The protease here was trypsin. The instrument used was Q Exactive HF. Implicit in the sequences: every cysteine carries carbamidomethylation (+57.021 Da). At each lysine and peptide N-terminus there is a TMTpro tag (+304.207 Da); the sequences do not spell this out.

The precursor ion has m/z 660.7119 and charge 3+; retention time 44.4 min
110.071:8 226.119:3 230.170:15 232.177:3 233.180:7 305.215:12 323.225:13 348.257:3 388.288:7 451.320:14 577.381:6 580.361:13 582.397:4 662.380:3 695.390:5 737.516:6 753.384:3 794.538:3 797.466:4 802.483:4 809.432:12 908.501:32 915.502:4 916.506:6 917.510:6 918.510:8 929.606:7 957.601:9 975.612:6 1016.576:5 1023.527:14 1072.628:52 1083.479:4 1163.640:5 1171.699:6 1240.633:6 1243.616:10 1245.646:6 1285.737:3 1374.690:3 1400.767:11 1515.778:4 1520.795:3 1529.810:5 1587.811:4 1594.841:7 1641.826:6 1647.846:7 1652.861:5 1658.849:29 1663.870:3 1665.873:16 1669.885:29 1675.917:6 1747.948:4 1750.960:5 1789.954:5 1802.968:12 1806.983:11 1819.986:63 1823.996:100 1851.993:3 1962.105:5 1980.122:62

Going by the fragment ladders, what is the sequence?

The neutral mass is 1979.114 Da for the 3+ precursor at m/z 660.7119.

y ladder as read from the C-terminus, with water plus a proton (19.018) as the base:
y1 451.320: +432.302 = K(+304.21)
y2 580.361: +129.041 = E
y3 695.390: +115.029 = D
y4 809.432: +114.042 = N
y5 908.501: +99.069 = V
y6 1023.527: +115.026 = a mass that would fit D
y8 1243.616: +220.089 = perhaps G + Y (order unknown)
Between the last y ion and the whole peptide (MH+): 736.51 = K(+304.21) with the terminal +304.21

b series, N-terminal end first, starting from the mass of a proton (1.007):
b1 737.516: +736.509 = K(+304.21) with the terminal +304.21
b2 794.538: +57.022 = G
b3 957.601: +163.063 = Y
b4 1072.628: +115.027 = a mass that would fit D
b5 1171.699: +99.071 = V
b6 1285.737: +114.038 = N
b7 1400.767: +115.030 = D
b8 1529.810: +129.043 = E
From: last b ion; to: whole peptide (MH+ - H2O); difference: 432.30 = K(+304.21)

Combined: KGY[gap 115.027]VNDEK. These steps give only the mass of each gap.

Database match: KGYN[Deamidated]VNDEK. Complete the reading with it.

115.027 Da is N[Deamidated], whose residues add up to 115.027.
Total: 1979.115 Da calculated, 1979.114 Da from the precursor.

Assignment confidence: 99%
Fragment ions: y1 451.320, y2 580.361, y3 695.390, y4 809.432, y5 908.501, y6 1023.527, y8 1243.616, b1 737.516, b2 794.538, b3 957.601, b4 1072.628, b5 1171.699, b6 1285.737, b7 1400.767, b8 1529.810, a3 929.606, p 1980.122, tag ion 305.215